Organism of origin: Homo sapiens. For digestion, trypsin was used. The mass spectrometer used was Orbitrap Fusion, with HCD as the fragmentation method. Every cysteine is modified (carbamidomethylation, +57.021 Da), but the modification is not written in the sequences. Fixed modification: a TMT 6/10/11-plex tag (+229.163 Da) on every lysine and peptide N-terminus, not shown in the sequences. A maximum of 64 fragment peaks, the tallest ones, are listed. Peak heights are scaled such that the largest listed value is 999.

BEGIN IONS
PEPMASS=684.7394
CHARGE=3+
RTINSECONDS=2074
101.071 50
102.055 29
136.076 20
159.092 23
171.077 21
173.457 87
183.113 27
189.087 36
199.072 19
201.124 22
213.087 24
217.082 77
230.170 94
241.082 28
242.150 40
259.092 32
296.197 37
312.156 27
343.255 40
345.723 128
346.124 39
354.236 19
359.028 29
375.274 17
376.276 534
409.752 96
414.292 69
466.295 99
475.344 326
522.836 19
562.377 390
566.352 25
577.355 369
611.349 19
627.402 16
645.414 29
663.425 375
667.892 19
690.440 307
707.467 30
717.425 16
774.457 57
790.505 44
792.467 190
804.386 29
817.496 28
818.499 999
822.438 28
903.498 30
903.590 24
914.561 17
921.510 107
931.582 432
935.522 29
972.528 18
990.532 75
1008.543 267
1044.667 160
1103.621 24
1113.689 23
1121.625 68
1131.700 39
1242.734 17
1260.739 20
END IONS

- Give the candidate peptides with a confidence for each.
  {"LAYLQILSEETSVK": "99%"}

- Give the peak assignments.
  {"101.071": "Imm-Q", "102.055": "Imm-E", "136.076": "Imm-Y", "171.077": "internal-TS-H2O", "183.113": "internal-LS-H2O", "189.087": "internal-TS", "199.072": "internal-SE-H2O", "201.124": "internal-LS", "217.082": "internal-SE", "230.170": "intact tag", "241.082": "internal-EE-H2O", "242.150": "internal-LQ", "259.092": "internal-EE", "343.255": "b1", "346.124": "internal-SEE", "376.276": "y1", "414.292": "b2", "475.344": "y2", "562.377": "y3", "577.355": "b3", "645.414": "y4-H2O", "663.425": "y4", "690.440": "b4", "774.457": "y5-H2O", "790.505": "a5", "792.467": "y5", "818.499": "b5", "903.498": "y6-H2O", "903.590": "a6", "914.561": "b6-NH3", "921.510": "y6", "931.582": "b6", "990.532": "y7-H2O", "1008.543": "y7", "1044.667": "b7", "1103.621": "y8-H2O", "1113.689": "b8-H2O", "1121.625": "y8", "1131.700": "b8", "1242.734": "b9-H2O", "1260.739": "b9"}